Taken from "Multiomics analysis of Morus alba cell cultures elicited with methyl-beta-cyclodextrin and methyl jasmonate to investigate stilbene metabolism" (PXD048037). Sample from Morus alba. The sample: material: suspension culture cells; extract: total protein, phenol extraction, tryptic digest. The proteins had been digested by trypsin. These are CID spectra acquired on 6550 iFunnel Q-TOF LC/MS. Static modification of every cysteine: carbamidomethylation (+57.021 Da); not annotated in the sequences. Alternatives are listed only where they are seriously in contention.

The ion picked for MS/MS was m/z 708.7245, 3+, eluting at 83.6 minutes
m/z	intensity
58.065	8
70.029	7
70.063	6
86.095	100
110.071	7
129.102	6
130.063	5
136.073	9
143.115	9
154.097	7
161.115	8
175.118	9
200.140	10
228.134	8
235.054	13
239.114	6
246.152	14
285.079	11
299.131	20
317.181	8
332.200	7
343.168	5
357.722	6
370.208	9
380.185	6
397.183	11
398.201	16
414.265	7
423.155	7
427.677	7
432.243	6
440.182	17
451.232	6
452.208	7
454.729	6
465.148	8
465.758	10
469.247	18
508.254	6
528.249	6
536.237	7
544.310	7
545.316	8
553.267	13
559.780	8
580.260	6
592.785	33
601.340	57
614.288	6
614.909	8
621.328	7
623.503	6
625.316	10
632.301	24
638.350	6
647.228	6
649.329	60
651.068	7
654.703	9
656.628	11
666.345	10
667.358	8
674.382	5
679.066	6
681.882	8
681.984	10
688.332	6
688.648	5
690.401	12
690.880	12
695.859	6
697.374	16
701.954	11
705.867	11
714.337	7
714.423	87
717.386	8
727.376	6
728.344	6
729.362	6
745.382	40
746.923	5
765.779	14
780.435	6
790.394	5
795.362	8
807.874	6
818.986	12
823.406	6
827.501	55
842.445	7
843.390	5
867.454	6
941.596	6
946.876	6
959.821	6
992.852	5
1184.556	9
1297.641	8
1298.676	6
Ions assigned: {"246.15": "y2+", "544.31": "y5+", "601.34": "y6+", "714.42": "y7+", "357.72": "y7++", "827.50": "y8+", "414.27": "y8++", "690.40": "y14++", "746.92": "y15++", "299.13": "b3+", "398.20": "b4+", "469.25": "b5+", "632.30": "b6+", "745.38": "b7+", "842.45": "b8+", "1184.56": "b12+", "1297.64": "b13+", "681.88": "y14-NH3++", "380.19": "b4-H2O+", "451.23": "b5-H2O+", "452.21": "b5-NH3+", "614.29": "b6-H2O+", "727.38": "b7-H2O+", "728.34": "b7-NH3+", "370.21": "a4+", "717.39": "a7+", "200.14": "int. NL-CO", "228.13": "int. NL", "553.27": "int. PGGNNL", "70.06": "imm. P", "86.10": "imm. L/I", "136.07": "imm. Y"}
ID: SPNVAYLPGGNNLLLGLNAGR(+14.02)
ID confidence: more likely than not